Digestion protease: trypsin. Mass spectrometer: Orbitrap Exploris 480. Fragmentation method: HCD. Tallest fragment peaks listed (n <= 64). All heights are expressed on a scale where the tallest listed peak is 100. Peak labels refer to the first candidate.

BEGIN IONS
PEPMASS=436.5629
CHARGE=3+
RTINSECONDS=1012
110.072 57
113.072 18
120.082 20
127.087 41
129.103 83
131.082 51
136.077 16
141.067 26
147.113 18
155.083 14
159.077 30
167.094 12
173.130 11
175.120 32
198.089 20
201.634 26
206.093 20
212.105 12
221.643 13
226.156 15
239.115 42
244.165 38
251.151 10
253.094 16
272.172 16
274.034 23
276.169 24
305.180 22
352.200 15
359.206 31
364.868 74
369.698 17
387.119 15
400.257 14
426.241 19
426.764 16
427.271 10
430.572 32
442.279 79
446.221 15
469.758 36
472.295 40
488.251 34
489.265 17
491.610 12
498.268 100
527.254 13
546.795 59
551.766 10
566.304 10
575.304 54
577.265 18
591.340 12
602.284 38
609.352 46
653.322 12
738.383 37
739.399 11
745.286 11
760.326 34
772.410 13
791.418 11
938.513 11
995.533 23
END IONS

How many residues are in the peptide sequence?
It contains 13 residues.

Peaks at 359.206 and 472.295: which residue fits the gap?
For a gap of 113.089, the match is leucine or isoleucine (L/I), with residue mass 113.084.

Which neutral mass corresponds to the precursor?
1306.667 Da, which is the difference m/z − 1.00728 multiplied by 3.

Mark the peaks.
175.120 -> y1 +R | 272.172 -> y2 +P | 359.206 -> y3 +S | 472.295 -> y4 +L | 609.352 -> y5 +H | 305.180 -> y5^2 | 738.383 -> y6 +E | 369.698 -> y6^2 | 426.241 -> y7^2 +I | 938.513 -> y8 +S | 469.758 -> y8^2 | 995.533 -> y9 +G | 498.268 -> y9^2 | 546.795 -> y10^2 +P | 364.868 -> y10^3 | 575.304 -> y11^2 +G | 159.077 -> b2 +GT | 591.340 -> y5-H2O | 489.265 -> y9-H2O^2 | 566.304 -> y11-H2O^2 | 141.067 -> b2-H2O | 198.089 -> b3-H2O | 131.082 -> a2 | 127.087 -> int. GP-CO | 155.083 -> int. GP | 212.105 -> int. GPG | 251.151 -> int. HL | 110.072 -> H immonium

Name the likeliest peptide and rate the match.
GTGPGSIEHLSPR
Chance of being right: 0.99
Also possible: none